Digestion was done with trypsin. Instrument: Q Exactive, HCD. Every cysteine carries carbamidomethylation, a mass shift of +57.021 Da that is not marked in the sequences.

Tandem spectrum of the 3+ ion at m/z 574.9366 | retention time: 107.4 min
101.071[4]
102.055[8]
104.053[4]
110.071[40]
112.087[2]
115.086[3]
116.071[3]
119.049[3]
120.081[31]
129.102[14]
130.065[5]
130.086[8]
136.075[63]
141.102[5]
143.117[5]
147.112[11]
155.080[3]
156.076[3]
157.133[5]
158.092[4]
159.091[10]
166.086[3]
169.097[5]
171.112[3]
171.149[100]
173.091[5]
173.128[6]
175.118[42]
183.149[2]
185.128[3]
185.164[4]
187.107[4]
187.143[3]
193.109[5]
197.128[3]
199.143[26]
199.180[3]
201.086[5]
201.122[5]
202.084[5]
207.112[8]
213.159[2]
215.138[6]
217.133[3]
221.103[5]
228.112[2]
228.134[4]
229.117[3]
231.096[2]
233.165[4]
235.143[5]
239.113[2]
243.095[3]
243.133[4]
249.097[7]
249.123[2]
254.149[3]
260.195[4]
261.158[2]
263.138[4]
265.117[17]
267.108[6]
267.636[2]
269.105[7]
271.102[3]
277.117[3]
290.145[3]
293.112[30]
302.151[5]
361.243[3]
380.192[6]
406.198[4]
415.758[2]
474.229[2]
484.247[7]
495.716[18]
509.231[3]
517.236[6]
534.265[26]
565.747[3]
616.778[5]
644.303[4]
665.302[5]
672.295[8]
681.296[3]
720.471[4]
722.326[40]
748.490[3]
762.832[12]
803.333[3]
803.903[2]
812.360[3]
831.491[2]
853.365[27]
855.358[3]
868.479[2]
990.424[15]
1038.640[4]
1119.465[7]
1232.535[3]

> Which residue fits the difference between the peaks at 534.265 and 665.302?
A difference of 131.037 is observed; it matches methionine (M), residue mass 131.040.

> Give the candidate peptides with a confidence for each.
VVYELEHMGMPFDR
Match confidence: high
Could also be: none found

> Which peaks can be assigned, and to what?
a(2) at 171.15 | imm. Y at 136.08 | y(1) at 175.12 | imm. H at 110.07 | y(6) at 722.33 | imm. F at 120.08 | internal YE at 293.11 | y(7) at 853.37 | y(4) at 534.27 | b(2) at 199.14 | y(8)^2+ at 495.72 | internal YE-28 at 265.12 | y(8) at 990.42 | y(12)^2+ at 762.83 | imm. E at 102.06 | y(11)-18^2+ at 672.30 | internal HM at 269.11 | internal EH-18 at 249.10 | y(9) at 1119.47 | internal EH at 267.11 | internal EL-28 at 215.14 | internal LEH at 380.19 | y(4)-17 at 517.24 | internal VY-28 at 235.14 | y(10)^2+ at 616.78 | y(5) at 665.30 | internal EL at 243.13 | internal VY at 263.14 | internal YEL at 406.20 | y(1)-17 at 158.09 | imm. M at 104.05 | y(13)^2+ at 812.36 | y(11)^2+ at 681.30 | y(2) at 290.15 | internal ELEH at 509.23 | imm. R-17 at 112.09 | y(4)^2+ at 267.64 | internal EH-28 at 239.11

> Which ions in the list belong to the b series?
b2.

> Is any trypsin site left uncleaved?
Missed cleavages: none.

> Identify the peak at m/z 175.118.
m/z 175.118 corresponds to y(1), i.e. the last residue (R), charge 1+.